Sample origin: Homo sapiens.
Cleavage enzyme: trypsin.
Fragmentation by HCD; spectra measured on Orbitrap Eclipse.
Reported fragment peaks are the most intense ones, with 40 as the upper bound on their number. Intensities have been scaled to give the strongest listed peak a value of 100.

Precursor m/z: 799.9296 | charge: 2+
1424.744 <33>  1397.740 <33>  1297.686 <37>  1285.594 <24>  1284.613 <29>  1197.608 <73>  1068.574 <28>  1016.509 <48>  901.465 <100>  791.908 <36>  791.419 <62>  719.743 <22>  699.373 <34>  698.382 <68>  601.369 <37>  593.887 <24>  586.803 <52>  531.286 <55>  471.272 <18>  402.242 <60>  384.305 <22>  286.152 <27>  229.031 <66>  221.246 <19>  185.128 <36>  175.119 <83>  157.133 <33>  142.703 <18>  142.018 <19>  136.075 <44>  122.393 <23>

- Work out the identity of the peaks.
    175.119 y(1) +R
  402.242 y(3) +VQ
  531.286 y(4) +E
  901.465 y(8)
  1016.509 y(9) +D
  586.803 y(10)²⁺ +R
  185.128 b(2) +AL
  698.382 b(6)
  1068.574 b(10)
  1197.608 b(11) +E
  1424.744 b(13) +VQ
  286.152 y(2)-NH3
  1284.613 y(11)-NH3
  157.133 a(2)
  791.419 parent-NH3²⁺

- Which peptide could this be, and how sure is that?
  1. ALLERDGLAEEVQR (prob. 0.99)

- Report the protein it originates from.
  Alpha-internexin (INA, Q16352), residues 164 to 177.

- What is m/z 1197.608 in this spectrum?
  The peak at m/z 1197.608 comes from b(11), that is, the first 11 residues (ALLERDGLAEE), charge 1+.

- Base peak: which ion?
  m/z 901.465 is y(8): the last 8 residues (GLAEEVQR), charge 1+.